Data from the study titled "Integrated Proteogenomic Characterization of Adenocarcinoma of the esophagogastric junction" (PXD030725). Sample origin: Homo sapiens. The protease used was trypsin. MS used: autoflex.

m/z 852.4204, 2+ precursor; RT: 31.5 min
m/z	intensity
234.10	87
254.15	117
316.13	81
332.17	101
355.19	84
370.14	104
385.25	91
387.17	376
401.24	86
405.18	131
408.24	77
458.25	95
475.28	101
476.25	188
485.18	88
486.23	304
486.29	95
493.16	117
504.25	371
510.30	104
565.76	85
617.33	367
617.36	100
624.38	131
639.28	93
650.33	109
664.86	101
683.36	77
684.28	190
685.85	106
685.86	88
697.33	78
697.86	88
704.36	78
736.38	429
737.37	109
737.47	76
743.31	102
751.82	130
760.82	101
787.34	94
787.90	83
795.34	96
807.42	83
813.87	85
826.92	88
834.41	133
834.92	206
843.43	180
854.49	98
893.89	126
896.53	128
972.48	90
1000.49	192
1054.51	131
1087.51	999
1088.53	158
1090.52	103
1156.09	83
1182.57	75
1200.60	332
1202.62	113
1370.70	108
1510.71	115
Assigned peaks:
y6: 624.38
y9 +TC[Carbamidomethyl]D: 1000.49
y10 +S: 1087.51
y11 +I: 1200.60
y12^2 +V: 650.33
y13 +A: 1370.70
y13^2: 685.86
y14^2 +T: 736.38
b4: 405.18
b5 +V: 504.25
b6 +I: 617.33
b7 +S: 704.36
y11-H2O: 1182.57
b3-H2O: 316.13
b4-H2O: 387.17
b5-H2O: 486.23
precursor-H2O^2: 843.43
internal TAVI: 385.25
internal VIST: 401.24
Assignment: MTTAVISTC[Carbamidomethyl]DHGIVAK
Chance of being right: 90%
Alternative assignments: -
PTMs: carbamidomethylation on C9
Monoisotopic mass: 1702.8382 Da
Explained intensity: 49%
Bond coverage: 7 of 15
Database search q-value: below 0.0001
Source protein: H/ACA ribonucleoprotein complex subunit DKC1 (DKC1, O60832)
Organism: Homo sapiens
Cleavage: one end was not made by the enzyme